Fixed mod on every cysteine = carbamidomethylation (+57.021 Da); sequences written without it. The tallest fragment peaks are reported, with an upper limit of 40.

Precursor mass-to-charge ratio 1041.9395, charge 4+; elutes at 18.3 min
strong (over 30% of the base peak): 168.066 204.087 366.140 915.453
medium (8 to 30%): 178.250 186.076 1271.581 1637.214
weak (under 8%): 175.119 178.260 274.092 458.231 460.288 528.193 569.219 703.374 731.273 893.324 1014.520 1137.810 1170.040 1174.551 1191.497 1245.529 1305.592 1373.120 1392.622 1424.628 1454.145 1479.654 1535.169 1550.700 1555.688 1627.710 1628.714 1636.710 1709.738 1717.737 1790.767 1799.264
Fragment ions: 168.066 is ox HexNAc-2H2O | 175.119 is y1 | 186.076 is ox HexNAc-H2O | 204.087 is ox HexNAc | 366.140 is ox HexHexNAc | 458.231 is y8++ | 460.288 is y4 | 528.193 is ox Hex2HexNAc | 703.374 is y6 | 915.453 is y8 | 1014.520 is y9 | 1170.040 is Y0++ | 1174.551 is y10 | 1271.581 is Y1++ | 1305.592 is y11 | 1373.120 is Y2++ | 1392.622 is y12 | 1424.628 is b13 | 1454.145 is Y3++ | 1479.654 is y13 | 1535.169 is Y4++ | 1550.700 is y14 | 1636.710 is b15
Ranked matches: {"GLTFQQN(+1825.66)ASSMCVPDQDTAIR": "90%"}
Chemical formula: C166H270N34O85S2
Mass error: -0.1 ppm
Cleavages seen: 10 of 20
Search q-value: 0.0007
Residues the ladder does not order: G1-N7, P14-D15, Q16-D17, T18-I20

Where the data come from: The sample analysed here came from Homo sapiens. Proteins were proteolysed with trypsin. Instrument used: Orbitrap Fusion Lumos. Fragmentation used: HCD.